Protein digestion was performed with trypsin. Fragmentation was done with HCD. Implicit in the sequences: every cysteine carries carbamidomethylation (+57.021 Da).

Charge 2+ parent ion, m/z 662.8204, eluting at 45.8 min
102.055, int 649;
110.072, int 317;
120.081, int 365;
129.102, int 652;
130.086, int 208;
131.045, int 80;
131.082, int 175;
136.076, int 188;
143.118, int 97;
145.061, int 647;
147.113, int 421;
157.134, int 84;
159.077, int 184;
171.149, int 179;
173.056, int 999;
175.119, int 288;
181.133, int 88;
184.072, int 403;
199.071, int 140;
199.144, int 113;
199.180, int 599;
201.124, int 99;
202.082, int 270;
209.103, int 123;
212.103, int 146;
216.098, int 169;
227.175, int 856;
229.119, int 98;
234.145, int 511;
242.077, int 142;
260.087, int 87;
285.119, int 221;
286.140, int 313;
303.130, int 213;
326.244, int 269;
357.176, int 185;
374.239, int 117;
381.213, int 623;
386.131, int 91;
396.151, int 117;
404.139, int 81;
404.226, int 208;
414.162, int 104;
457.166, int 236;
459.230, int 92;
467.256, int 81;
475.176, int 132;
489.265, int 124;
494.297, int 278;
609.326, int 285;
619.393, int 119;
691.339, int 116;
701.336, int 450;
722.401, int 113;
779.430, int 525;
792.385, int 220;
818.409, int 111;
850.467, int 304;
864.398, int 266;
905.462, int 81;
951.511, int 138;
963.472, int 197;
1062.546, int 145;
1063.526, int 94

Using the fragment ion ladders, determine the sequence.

The 2+ precursor ion, m/z 662.8204, has neutral mass 1323.626 Da.

y series read C-terminus first; origin at water plus a proton (19.018):
y1 147.113: +128.095 = K
y2 234.145: +87.032 = S
y3 381.213: +147.068 = F
y4 494.297: +113.084 = L/I
y5 609.326: +115.029 = D
y6 722.401: +113.075 = L/I
y7 779.430: +57.029 = G
y8 850.467: +71.037 = A
y9 951.511: +101.044 = T
Delta mass, final y ion to intact peptide (MH+): 373.12 = unidentified residues

From the N-terminus, the b series, with one proton (1.007) as its origin:
b? 173.056: +172.049 = perhaps D + G (order unknown)
b? 260.087: +87.031 = S
b? 475.176: +215.089 = perhaps N + T, or Q + S (order unknown)

Between the cleavages of b 260.087 and y 951.511, by the precursor mass: 114.04 = N

Combined: <gap 172.049>SNTAGLDLFSK. These steps give only the mass of each gap. Read L as L or I.

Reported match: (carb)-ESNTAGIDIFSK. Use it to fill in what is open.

Gap 172.049 -> (carb)-E (172.048)
Peptide mass: 1323.631 Da (calculated).

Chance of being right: 99%
Assigned peaks: 102.055 [imm E], 120.081 [imm F], 129.102 [y1-H2O], 130.086 [y1-NH3], 145.061 [a1], 147.113 [y1], 173.056 [b1], 234.145 [y2], 242.077 [b2-H2O], 260.087 [b2], 285.119 [internal-SNT-H2O], 286.140 [internal-GID], 303.130 [internal-SNT], 357.176 [internal-AGID], 381.213 [y3], 457.166 [b4-H2O], 467.256 [y9-H2O++], 475.176 [b4], 494.297 [y4], 609.326 [y5], 722.401 [y6], 779.430 [y7], 850.467 [y8], 951.511 [y9]